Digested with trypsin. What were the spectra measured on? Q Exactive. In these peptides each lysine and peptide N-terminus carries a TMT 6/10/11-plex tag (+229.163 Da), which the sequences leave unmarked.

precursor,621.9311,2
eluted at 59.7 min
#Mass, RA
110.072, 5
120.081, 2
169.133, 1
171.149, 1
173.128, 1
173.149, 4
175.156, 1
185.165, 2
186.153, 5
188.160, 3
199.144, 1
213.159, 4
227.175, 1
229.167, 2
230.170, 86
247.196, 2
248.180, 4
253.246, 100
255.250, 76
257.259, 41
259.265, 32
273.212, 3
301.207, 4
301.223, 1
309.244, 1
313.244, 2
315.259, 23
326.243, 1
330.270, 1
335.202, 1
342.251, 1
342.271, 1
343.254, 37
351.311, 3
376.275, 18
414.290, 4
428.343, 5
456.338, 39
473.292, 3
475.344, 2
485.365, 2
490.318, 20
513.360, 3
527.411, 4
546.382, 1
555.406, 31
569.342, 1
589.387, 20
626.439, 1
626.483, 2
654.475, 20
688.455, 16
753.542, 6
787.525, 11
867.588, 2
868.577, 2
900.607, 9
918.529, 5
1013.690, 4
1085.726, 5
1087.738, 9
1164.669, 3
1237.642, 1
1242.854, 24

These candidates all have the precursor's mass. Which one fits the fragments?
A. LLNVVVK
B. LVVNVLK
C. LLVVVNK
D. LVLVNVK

C, that is, LLVVVNK. For the b and y ions, the match counts are 7 for A, 4 for B, 12 for C and 9 for D.

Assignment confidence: 0.99
Assignments:
230.170 → intact tag
315.259 → a(1)+
343.254 → b(1)+
376.275 → y(1)+
428.343 → a(2)+
456.338 → b(2)+
473.292 → y(2)-NH3+
490.318 → y(2)+
527.411 → a(3)+
555.406 → b(3)+
589.387 → y(3)+
626.483 → a(4)+
654.475 → b(4)+
688.455 → y(4)+
753.542 → b(5)+
787.525 → y(5)+
867.588 → b(6)+
900.607 → y(6)+
1242.854 → precursor+